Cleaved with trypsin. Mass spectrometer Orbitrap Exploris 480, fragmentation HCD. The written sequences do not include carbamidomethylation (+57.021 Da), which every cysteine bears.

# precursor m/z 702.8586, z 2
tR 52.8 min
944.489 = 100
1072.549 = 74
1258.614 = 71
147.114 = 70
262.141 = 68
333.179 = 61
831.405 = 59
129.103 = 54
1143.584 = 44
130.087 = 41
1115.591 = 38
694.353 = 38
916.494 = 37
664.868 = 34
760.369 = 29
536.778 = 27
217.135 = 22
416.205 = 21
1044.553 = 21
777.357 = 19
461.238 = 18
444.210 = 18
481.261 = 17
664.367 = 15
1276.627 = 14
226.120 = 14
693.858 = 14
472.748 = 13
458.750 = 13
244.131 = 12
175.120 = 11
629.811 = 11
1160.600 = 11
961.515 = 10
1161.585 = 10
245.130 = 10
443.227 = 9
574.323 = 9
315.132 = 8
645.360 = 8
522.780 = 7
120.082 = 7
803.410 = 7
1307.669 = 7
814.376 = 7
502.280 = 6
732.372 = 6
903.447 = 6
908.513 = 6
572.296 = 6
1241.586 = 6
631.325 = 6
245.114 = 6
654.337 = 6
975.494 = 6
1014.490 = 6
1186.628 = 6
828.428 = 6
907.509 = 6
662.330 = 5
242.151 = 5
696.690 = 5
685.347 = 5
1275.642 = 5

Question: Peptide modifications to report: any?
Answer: No modifications to list.

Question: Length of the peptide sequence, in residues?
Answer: Its length is 12 residues.

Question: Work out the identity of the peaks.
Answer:
* 147.114 = y1
* 262.141 = y2
* 333.179 = y3
* 461.238 = y4
* 574.323 = y5
* 645.360 = y6
* 903.447 = y8
* 1160.600 = y10
* 1307.669 = y11
* 654.337 = y11^2
* 245.130 = b2
* 502.280 = b4
* 631.325 = b5
* 760.369 = b6
* 831.405 = b7
* 416.205 = b7^2
* 944.489 = b8
* 472.748 = b8^2
* 1072.549 = b9
* 536.778 = b9^2
* 1143.584 = b10
* 572.296 = b10^2
* 1258.614 = b11
* 629.811 = b11^2
* 129.103 = y1-H2O
* 130.087 = y1-NH3
* 244.131 = y2-H2O
* 245.114 = y2-NH3
* 443.227 = y4-H2O
* 444.210 = y4-NH3
* 814.376 = b7-NH3
* 1241.586 = b11-NH3
* 217.135 = a2
* 732.372 = a6
* 803.410 = a7
* 916.494 = a8
* 1044.553 = a9
* 1115.591 = a10
* 693.858 = prec-H2O^2
* 694.353 = prec-NH3^2
* 242.151 = int(LQ)
* 315.132 = int(QAD)
* 120.082 = immonium F

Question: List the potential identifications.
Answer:
1. PFTREEALQADK (prob. 0.99)